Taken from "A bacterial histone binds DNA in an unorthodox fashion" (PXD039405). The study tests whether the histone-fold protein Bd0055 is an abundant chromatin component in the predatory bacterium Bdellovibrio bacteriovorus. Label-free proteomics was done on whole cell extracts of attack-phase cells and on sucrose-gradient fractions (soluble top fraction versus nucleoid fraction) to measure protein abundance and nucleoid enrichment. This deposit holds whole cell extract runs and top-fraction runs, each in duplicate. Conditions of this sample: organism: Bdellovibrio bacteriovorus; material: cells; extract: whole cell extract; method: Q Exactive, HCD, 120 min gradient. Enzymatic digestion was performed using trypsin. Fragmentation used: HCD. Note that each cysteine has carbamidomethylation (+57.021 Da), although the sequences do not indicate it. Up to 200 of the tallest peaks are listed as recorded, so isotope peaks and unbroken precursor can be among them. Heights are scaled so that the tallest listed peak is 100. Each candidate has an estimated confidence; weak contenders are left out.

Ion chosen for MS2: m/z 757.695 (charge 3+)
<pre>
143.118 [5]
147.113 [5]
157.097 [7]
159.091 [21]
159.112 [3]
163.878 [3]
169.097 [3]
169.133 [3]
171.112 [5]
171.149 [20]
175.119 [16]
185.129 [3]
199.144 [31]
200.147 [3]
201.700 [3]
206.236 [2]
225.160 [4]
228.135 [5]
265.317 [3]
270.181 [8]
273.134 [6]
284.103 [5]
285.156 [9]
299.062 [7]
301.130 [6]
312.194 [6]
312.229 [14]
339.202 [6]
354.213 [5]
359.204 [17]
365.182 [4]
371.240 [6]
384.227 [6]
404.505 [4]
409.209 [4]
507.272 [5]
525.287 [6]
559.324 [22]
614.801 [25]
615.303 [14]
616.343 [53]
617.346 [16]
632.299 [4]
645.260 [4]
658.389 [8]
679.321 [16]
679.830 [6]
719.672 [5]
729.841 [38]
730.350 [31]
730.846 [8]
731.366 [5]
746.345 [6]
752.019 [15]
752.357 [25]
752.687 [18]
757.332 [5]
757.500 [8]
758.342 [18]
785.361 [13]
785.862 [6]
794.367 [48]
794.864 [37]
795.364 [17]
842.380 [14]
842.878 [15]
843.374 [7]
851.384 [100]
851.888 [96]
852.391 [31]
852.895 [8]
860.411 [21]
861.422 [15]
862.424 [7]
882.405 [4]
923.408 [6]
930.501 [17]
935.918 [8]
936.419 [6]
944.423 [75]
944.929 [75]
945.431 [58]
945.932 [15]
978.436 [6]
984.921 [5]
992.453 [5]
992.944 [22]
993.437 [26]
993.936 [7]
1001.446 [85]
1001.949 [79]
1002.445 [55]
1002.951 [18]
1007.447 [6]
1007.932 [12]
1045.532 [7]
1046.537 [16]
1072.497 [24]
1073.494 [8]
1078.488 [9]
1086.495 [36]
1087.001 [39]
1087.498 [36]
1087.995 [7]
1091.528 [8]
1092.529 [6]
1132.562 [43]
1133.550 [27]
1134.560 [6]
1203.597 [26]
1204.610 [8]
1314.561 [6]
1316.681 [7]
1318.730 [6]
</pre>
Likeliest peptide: VGLNWNETERPDEDGSTPVR
Confidence: almost certain
Calculated mass: 2270.0564 Da | Share of listed intensity explained: 75% | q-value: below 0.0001 | Organism: Bdellovibrio bacteriovorus | Neutral mass: 2270.063 Da | Residues the ladder does not order: P11-D12, S16-T17, P18-V19
Ion assignments: int(GL-CO) at 143.12, b2 at 157.10, immonium W at 159.09, int(GL) at 171.11, y1 at 175.12, y4-NH3++ at 228.14, b3 at 270.18, int(NW-CO) at 273.13, int(GLN) at 285.16, int(NW) at 301.13, y3-NH3 at 354.21, y3 at 371.24, b4 at 384.23, y5 at 559.32, y11++ at 614.80, y11++ 13C at 615.30, y6 at 616.34, y6 13C at 617.35, y12++ at 679.32, y13++ at 729.84, y7 at 731.37, precursor-NH3+++ at 752.02, precursor-NH3+++ 13C at 752.36, precursor-NH3+++ 13C2 at 752.69, y14-H2O++ at 785.36, y14-H2O++ 13C at 785.86, y14++ at 794.37, y14++ 13C at 794.86, y14++ 13C2 at 795.36, y15-H2O++ at 842.38, y15-H2O++ 13C at 842.88, y15-H2O++ 13C2 at 843.37, y15++ at 851.38, y15++ 13C at 851.89, y15++ 13C2 at 852.39, y15++ 13C3 at 852.90, y8 at 860.41, y8 13C at 861.42, y8 13C2 at 862.42, y16-NH3++ at 935.92, y16-NH3++ 13C at 936.42, y16++ at 944.42, y16++ 13C at 944.93, y16++ 13C2 at 945.43, y16++ 13C3 at 945.93, y17-H2O++ at 992.45, y17-NH3++ at 992.94, y17-NH3++ 13C at 993.44, y17-NH3++ 13C2 at 993.94, y17++ at 1001.45, y17++ 13C at 1001.95, y17++ 13C2 at 1002.45, y17++ 13C3 at 1002.95, y10 at 1072.50, y10 13C at 1073.49, y19++ at 1086.50, y19++ 13C at 1087.00, y19++ 13C2 at 1087.50, y19++ 13C3 at 1088.00